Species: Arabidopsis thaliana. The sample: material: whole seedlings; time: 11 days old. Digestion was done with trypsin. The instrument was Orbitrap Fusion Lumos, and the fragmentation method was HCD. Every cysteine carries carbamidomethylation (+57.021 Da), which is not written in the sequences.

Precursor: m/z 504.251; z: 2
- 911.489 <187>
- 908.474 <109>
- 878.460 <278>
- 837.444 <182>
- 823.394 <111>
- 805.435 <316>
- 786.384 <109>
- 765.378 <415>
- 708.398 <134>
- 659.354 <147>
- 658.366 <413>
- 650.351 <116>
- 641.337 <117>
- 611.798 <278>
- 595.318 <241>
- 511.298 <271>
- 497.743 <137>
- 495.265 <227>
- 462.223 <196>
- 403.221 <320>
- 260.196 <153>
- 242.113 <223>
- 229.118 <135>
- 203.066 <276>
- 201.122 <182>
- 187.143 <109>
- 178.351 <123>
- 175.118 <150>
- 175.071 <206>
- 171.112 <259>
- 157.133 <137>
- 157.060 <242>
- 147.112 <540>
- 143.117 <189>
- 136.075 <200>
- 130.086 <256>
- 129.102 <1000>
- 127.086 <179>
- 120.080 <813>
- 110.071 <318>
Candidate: SDFFNHLK (99%)
Formula: C47H66N12O13
Monoisotopic mass: 1006.4872 Da
Explained intensity: 50%
Cleavages seen: 5 of 7
Residues whose order the peaks leave open: S1-D2, N5-H6
Interpreted peaks: 110.071 = immonium H; 120.080 = immonium F; 129.102 = y1-H2O; 130.086 = y1-NH3; 147.112 = y1; 175.071 = a2; 203.066 = b2; 260.196 = y2; 403.221 = y6 2+; 511.298 = y4; 641.337 = y5-NH3; 658.366 = y5; 805.435 = y6